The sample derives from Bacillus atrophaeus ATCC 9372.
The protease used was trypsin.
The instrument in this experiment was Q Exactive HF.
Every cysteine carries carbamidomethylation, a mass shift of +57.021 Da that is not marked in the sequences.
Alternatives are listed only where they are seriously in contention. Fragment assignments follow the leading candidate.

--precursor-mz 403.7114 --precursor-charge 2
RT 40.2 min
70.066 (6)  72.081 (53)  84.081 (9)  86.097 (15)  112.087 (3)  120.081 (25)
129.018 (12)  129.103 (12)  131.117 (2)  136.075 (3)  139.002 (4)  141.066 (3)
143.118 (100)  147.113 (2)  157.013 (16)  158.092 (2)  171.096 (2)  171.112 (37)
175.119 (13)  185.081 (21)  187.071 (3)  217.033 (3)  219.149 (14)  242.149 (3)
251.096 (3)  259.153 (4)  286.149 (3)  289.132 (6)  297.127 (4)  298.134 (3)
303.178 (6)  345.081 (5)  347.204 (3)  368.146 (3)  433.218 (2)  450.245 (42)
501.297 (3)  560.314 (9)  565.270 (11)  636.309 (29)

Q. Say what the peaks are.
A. y(1) (175.119), y(3) (303.178), y(4) (450.245), y(5) (565.270), y(6) (636.309), b(2) (171.112), b(3) (242.149), y(1)-NH3 (158.092), y(3)-NH3 (286.149), y(4)-NH3 (433.218), a(2) (143.118), int(AD) (187.071), V immonium (72.081), R-NH3 immonium (112.087), F immonium (120.081)

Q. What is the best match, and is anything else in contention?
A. AVADFGAR [firm]

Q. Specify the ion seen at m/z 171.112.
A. The peak at m/z 171.112 belongs to b(2), i.e. the first 2 residues (AV), charge 1+.

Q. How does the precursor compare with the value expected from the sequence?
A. Referenced to the computed m/z of 403.7114, the error is 0.0 ppm.

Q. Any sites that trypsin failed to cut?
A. Zero missed sites.